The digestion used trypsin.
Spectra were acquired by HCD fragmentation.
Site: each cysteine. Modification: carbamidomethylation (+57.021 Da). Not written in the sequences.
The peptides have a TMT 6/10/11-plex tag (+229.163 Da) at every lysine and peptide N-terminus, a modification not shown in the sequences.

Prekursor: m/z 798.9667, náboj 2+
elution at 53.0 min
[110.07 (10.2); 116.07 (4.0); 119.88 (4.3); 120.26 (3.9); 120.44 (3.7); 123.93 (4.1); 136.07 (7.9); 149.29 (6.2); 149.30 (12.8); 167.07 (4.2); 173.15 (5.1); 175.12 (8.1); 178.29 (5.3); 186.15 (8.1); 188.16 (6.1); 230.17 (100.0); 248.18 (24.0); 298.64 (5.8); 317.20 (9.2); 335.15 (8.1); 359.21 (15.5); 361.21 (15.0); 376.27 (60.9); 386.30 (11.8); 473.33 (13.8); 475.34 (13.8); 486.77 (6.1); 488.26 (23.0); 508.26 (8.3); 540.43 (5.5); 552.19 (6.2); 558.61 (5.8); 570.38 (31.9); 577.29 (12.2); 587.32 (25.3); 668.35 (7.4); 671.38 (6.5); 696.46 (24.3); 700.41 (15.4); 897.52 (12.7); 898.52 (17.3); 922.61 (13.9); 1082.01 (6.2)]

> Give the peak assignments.
whole tag = 230.17; b1 = 359.21; y1 = 376.27; y2 = 473.33; b2 = 488.26; y3 = 570.38; b3 = 587.32; b4 = 700.41; y6 = 897.52

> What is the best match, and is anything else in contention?
1. EEVLPTEPPK - 99%

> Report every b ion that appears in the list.
b1, b2, b3 and b4.